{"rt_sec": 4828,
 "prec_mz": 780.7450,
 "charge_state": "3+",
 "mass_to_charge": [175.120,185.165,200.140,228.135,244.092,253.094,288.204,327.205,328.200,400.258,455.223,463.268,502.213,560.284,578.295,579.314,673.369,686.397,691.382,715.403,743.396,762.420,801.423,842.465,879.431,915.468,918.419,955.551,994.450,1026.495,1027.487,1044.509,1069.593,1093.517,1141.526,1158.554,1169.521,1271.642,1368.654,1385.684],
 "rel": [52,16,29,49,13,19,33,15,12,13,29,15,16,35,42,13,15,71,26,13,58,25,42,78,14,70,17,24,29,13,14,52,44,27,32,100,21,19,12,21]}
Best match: LKDETGVVININENDGNNIIR 0.99
Monoisotopic mass: 2339.2081 Da; Mass error: +2.2 ppm; Explained intensity: 69%; Backbone bonds with an ion: 11 of 20; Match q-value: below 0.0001; Source protein: K Homology domain-containing protein (A0A8R2QUL6); Location: 456-476; Neutral mass: 2339.213 Da; Residues the ladder does not order: L1-V7, G16-I19
Annotated peaks:
m/z 175.120: y1 +R
m/z 288.204: y2 +I
m/z 686.397: y6
m/z 801.423: y7 +D
m/z 915.468: y8 +N
m/z 1044.509: y9 +E
m/z 1158.554: y10 +N
m/z 1271.642: y11 +I
m/z 1385.684: y12 +N
m/z 743.396: b7
m/z 842.465: b8 +V
m/z 955.551: b9 +I
m/z 1069.593: b10 +N
m/z 1026.495: y9-H2O
m/z 1027.487: y9-NH3
m/z 1141.526: y10-NH3
m/z 1368.654: y12-NH3
m/z 715.403: a7
m/z 200.140: int IN-CO
m/z 228.135: int IN
m/z 244.092: int NE
m/z 327.205: int VIN

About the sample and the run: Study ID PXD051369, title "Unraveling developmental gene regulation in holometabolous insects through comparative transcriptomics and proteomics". The sample is from Bombyx mori. Experimental condition: material: whole animal; time: pupa, day 3 post-pupation; stage: pupa. Proteins were digested with trypsin. Acquired on Orbitrap Exploris 480 with HCD.